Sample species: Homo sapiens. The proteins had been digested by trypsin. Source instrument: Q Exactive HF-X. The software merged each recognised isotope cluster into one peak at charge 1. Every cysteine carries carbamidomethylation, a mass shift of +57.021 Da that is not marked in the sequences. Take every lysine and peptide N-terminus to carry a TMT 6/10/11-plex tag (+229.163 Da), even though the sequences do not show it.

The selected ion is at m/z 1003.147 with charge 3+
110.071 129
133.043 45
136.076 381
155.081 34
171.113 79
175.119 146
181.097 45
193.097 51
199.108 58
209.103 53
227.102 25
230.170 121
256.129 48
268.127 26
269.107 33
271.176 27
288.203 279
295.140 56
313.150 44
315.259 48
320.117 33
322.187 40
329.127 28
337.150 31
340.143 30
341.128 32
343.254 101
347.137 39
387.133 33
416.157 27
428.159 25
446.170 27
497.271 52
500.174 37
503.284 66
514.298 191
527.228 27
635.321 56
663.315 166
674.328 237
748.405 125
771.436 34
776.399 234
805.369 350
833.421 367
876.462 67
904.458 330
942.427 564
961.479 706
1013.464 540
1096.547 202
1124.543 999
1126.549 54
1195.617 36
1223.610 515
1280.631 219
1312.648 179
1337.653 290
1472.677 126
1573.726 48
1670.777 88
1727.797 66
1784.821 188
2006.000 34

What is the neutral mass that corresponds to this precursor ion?
Using (m/z − 1.00728) × 3, the mass is 3006.419 Da.

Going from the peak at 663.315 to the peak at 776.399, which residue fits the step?
Taking the difference yields 113.084, in agreement with leucine or isoleucine (L/I), residue mass 113.084.

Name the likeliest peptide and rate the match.
ICCIGAGYVGGPTCSVIAHMCPEIR (0.99)

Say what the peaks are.
y1 175.119
y2 288.203
y4 514.298
y5 674.328
y6 805.369
y7 942.427
y8 1013.464
y9 1126.549
y11 1312.648
y12 1472.677
y13 1573.726
y14 1670.777
y15 1727.797
y16 1784.821
b1 343.254
b2 503.284
b3 663.315
b4 776.399
b5 833.421
b6 904.458
b7 961.479
b8 1124.543
b9 1223.610
b10 1280.631
b11 1337.653
y2-NH3 271.176
y4-NH3 497.271
a1 315.259
a3 635.321
a4 748.405
a6 876.462
a8 1096.547
a9 1195.617
internal GP 155.081
internal IG 171.113
internal PT-H2O 181.097
internal PT 199.108
internal AH 209.103
internal PE 227.102
internal GPT 256.129
internal HM 269.107
internal GGPT 313.150
internal IAH 322.187
internal CSV-H2O 329.127
internal AHM 340.143
internal CSV 347.137
internal CPE 387.133
internal GPTC 416.157
internal PTCS 446.170
internal AHMC 500.174
imm. H 110.071
imm. C(cam) 133.043
imm. Y 136.076
tag ion 230.170

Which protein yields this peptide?
UDP-glucose 6-dehydrogenase (UGDH, O60701), residues 7 to 31.